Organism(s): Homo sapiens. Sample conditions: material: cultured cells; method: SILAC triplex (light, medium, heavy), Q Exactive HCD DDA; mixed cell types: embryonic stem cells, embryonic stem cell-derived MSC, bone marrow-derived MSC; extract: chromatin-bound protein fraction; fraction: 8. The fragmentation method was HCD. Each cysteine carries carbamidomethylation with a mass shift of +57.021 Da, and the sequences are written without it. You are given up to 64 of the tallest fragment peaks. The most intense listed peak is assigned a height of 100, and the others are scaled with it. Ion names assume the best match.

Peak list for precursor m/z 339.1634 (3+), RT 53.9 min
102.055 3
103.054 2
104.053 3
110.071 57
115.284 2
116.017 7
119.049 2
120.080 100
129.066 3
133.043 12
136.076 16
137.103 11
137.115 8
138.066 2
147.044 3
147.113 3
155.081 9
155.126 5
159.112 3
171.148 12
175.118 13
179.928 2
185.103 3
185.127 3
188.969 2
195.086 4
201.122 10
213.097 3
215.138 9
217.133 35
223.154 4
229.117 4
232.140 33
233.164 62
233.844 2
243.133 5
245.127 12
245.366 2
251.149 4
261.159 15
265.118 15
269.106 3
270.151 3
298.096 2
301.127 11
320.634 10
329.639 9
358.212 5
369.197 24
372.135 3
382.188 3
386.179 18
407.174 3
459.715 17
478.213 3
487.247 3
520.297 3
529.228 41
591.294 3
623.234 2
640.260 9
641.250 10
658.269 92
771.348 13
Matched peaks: y(1)+ at 175.118; y(2)+ at 232.140; y(3)+ at 369.197; y(3)++ at 185.103; y(4)+ at 529.228; y(4)++ at 265.118; y(5)+ at 658.269; y(5)++ at 329.639; y(6)+ at 771.348; y(6)++ at 386.179; y(7)++ at 459.715; b(2)+ at 245.127; b(3)+ at 358.212; y(5)-H2O+ at 640.260; y(5)-NH3+ at 641.250; y(5)-H2O++ at 320.634; a(2)+ at 217.133; internal HG at 195.086; internal IE-CO at 215.138; internal FI-CO at 233.164; internal IE at 243.133; internal FI at 261.159; internal CH at 298.096; imm(E) at 102.055; imm(H) at 110.071; imm(F) at 120.080; imm(C(cam)) at 133.043
Ranked matches:
1) PFIECHGR, probability 60%
2) PFLECHGR, probability 35%
Leucine and isoleucine cannot be told apart here.
Observed mass: 1014.468 Da